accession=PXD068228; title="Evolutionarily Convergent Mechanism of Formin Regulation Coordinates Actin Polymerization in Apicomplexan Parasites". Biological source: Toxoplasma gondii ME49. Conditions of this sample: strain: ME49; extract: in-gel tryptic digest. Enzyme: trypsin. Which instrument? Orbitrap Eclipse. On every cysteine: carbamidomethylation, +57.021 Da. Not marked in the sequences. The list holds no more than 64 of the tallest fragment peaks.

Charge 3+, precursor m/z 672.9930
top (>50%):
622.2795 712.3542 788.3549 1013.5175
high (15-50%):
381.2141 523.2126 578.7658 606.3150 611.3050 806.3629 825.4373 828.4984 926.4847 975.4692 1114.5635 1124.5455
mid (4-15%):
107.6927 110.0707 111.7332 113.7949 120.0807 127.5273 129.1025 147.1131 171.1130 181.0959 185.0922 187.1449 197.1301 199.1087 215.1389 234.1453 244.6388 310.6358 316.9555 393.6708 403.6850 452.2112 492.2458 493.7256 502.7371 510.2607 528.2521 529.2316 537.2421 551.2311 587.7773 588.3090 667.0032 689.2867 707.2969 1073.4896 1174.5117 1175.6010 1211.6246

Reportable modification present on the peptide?
None.

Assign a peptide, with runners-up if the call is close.
VPCHGAPSPTSTLTTEFSK
Conf.: confident

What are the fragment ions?
110.0707 (immonium H), 120.0807 (immonium F), 129.1025 (y1-H2O), 147.1131 (y1), 171.1130 (int PT-CO), 181.0959 (int PT-H2O), 185.0922 (int PS), 187.1449 (int TL-CO), 197.1301 (b2), 199.1087 (int PT), 215.1389 (int TL), 234.1453 (y2), 381.2141 (y3), 403.6850 (b8++), 452.2112 (b9++), 492.2458 (y4-H2O), 493.7256 (b10-H2O++), 502.7371 (b10++), 510.2607 (y4), 523.2126 (int PCHGA), 537.2421 (b11-H2O++), 606.3150 (y11++), 611.3050 (y5), 622.2795 (b6), 712.3542 (y6), 788.3549 (b8-H2O), 806.3629 (b8), 825.4373 (y7), 926.4847 (y8), 1013.5175 (y9), 1073.4896 (b11-H2O), 1114.5635 (y10), 1211.6246 (y11)